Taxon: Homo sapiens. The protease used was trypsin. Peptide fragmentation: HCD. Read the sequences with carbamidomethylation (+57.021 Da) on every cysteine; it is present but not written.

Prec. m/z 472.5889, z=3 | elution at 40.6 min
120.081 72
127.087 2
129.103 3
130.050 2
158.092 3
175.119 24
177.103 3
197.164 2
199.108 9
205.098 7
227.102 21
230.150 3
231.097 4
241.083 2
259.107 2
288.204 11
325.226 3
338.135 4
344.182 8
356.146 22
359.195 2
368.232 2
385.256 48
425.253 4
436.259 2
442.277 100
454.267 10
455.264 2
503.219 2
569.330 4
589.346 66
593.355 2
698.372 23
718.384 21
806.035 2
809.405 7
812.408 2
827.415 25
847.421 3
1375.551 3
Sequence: KTEIPEQ[+0.9840]FGPIR
Chance of being right: 0.99
Modifications: deamidation on Q7
Formula: C64H102N16O20
Theoretical neutral mass: 1414.7456 Da
Precursor mass error: -0.5 ppm
Share of listed intensity explained: 93%
Cleavages seen: 9 of 11
Protein's organism: Homo sapiens
Precursor neutral mass: 1414.745 Da
Order taken from the database: K1-T2, I4-P5
Peak annotations: {"y4": 442.28, "immonium F": 120.08, "y5": 589.35, "y3": 385.26, "b7": 827.42, "y1": 175.12, "b6": 698.37, "internal-PEQ[+0.9840]": 356.15, "y6": 718.38, "internal-PE": 227.10, "y2": 288.20, "b4-H2O": 454.27, "internal-PE-CO": 199.11, "internal-TEI": 344.18, "b7-H2O": 809.41, "internal-FG": 205.10, "y4-NH3": 425.25, "b5": 569.33, "internal-PEQ[+0.9840]-H2O": 338.14, "internal-TE": 231.10, "b2": 230.15, "y1-NH3": 158.09, "internal-FG-CO": 177.10, "b3": 359.20, "y3-NH3": 368.23}